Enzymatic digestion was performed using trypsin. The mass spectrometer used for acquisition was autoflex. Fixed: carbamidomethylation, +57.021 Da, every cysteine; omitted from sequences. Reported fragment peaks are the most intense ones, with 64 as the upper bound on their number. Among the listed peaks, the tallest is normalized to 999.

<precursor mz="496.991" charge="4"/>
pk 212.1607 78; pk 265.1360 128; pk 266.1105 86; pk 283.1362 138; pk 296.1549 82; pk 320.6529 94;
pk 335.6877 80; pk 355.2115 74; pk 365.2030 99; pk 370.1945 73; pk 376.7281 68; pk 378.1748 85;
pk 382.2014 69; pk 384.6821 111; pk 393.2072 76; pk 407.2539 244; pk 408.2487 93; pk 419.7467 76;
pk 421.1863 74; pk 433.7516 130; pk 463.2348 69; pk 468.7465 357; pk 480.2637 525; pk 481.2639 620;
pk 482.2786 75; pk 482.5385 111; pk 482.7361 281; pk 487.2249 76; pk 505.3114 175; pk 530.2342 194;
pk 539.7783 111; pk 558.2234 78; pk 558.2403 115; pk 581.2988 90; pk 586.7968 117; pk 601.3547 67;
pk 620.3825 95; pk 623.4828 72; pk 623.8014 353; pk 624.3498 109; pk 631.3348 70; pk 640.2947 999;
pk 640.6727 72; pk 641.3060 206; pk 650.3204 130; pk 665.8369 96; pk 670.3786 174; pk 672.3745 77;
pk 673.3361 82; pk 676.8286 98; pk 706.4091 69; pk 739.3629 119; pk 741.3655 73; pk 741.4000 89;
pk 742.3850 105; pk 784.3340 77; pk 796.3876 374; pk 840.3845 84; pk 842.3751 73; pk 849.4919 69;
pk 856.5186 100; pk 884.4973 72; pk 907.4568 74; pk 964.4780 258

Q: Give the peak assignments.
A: y4 (480.26) | y5 (640.29) | y5++ (320.65) | y6 (739.36) | y7 (796.39) | b3 (407.25) | b5 (601.35) | b6++ (384.68) | b8 (964.48) | b8++ (482.74) | b11++ (623.80) | b12++ (673.34) | y3-H2O (365.20) | y4-NH3 (463.23) | b6-H3PO4 (670.38) | b6-H3PO4++ (335.69) | b8-H3PO4++ (433.75) | b9-H3PO4++ (482.28) | b12-H3PO4++ (624.35) | int. PQG (283.14)

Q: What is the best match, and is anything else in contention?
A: RLHPPS[Phospho]PVPQGVCPAHR
Reliability: confident
Runners-up: none

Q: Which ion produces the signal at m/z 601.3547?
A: Ion: b5. m/z: 601.3547. Corresponds to the first 5 residues (RLHPP), charge 1+.

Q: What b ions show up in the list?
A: b3, b5, b6, b8, b11 and b12.